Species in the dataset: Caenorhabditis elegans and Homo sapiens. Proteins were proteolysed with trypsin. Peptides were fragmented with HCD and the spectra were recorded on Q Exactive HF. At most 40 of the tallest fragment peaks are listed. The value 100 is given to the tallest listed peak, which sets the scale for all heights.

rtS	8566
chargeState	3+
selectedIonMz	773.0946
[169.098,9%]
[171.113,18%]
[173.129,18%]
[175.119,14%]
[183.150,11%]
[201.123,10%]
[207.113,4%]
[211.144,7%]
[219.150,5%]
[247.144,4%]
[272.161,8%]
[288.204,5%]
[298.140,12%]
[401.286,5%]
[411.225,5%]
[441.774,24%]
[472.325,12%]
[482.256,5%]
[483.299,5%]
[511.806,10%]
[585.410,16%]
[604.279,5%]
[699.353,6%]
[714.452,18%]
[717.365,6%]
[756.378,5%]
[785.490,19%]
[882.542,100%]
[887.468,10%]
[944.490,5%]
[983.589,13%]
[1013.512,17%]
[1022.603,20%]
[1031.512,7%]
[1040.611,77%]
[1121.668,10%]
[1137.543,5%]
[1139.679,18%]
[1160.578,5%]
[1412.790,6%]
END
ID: AVLGM[Oxidation]TAGGIGSFVGTPAEIALIR
Posterior probability: 99%
Modifications: oxidation on M5; Molecular formula: C103H173N27O31S; Theoretical neutral mass: 2316.2512 Da; Error: +4.7 ppm; Bond coverage: 16 of 23; From protein: Mitochondrial 2-oxoglutarate/malate carrier protein (misc-1, P90992); Protein positions: 109-132; Observed mass: 2316.262 Da
Identified fragments:
- 169.098: int(PA)
- 171.113: b2
- 175.119: y1
- 219.150: int(FV-28)
- 247.144: int(FV)
- 288.204: y2
- 298.140: int(PAE)
- 401.286: y3
- 411.225: int(PAEI)
- 441.774: y8^2
- 472.325: y4
- 483.299: y9-18^2
- 511.806: y10-18^2
- 585.410: y5
- 699.353: b8-18
- 714.452: y6
- 717.365: b8
- 756.378: b9-18
- 785.490: y7
- 882.542: y8
- 887.468: b10
- 944.490: b11
- 983.589: y9
- 1013.512: b12-18
- 1022.603: y10-18
- 1031.512: b12
- 1040.611: y10
- 1121.668: y11-18
- 1139.679: y11
- 1160.578: b13-18
- 1412.790: y14-18